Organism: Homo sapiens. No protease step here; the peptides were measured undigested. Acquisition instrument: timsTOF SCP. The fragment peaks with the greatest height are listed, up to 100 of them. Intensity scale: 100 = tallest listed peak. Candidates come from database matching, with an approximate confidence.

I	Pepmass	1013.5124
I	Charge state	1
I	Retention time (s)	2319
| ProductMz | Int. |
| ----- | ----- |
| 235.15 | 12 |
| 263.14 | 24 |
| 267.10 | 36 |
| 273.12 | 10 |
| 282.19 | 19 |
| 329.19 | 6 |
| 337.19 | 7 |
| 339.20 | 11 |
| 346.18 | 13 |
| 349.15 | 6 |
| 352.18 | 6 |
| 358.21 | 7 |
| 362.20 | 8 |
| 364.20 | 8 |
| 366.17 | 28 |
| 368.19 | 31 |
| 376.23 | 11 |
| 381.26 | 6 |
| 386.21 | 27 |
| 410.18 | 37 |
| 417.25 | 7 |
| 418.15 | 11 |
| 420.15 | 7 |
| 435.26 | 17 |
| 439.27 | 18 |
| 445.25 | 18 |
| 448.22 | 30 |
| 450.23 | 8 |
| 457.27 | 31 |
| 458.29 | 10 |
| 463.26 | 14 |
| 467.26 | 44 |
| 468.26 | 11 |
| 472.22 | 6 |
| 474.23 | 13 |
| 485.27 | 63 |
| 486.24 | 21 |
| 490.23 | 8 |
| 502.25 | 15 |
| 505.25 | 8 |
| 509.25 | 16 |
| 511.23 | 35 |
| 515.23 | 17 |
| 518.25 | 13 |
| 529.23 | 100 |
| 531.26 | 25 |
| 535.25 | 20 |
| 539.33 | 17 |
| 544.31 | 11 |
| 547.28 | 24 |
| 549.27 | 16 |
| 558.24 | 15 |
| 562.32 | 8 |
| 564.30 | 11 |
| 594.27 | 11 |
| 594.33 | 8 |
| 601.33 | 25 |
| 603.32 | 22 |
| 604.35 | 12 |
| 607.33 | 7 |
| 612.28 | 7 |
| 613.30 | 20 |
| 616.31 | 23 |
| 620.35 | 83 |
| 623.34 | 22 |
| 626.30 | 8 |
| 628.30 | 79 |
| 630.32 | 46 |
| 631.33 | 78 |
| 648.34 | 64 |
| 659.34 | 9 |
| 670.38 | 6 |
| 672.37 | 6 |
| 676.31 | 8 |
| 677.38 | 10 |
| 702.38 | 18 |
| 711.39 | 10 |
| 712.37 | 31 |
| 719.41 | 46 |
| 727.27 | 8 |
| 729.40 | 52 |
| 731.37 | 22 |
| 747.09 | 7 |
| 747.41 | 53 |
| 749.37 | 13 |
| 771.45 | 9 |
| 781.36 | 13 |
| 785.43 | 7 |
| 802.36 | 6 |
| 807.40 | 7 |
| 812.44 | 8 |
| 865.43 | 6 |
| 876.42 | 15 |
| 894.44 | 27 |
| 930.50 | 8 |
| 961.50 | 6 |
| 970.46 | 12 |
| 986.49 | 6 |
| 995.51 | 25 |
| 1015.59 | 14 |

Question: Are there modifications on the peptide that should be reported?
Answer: Yes: oxidation on M8.

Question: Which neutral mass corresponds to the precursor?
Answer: Result 1012.505 Da; calc: (m/z − 1.00728) × 1.

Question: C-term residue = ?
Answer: T, that is, threonine.

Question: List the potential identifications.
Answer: GQSIVYVM(ox)T
Match confidence: high
Next best: none

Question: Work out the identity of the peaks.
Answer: internal VY-CO (235.15) | internal VY (263.14) | y2 (267.10) | b3 (273.12) | internal QSI (329.19) | a4 (358.21) | y3 (366.17) | b4-H2O (368.19) | internal IVY (376.23) | b4 (386.21) | internal YVM(ox) (410.18) | a5 (457.27) | internal SIVY (463.26) | b5-H2O (467.26) | b5 (485.27) | internal VYVM(ox) (509.25) | y4-H2O (511.23) | y4 (529.23) | y5-CH4SO (564.30) | a6 (620.35) | y5 (628.30) | b6-H2O (630.32) | b6 (648.34) | a7 (719.41) | b7-H2O (729.40) | b7 (747.41) | b8-H2O (876.42) | b8 (894.44) | parent-H2O (995.51)

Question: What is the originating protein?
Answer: Protein transport protein Sec61 subunit alpha isoform 1 (SEC61A1, P61619), residues 126 to 134.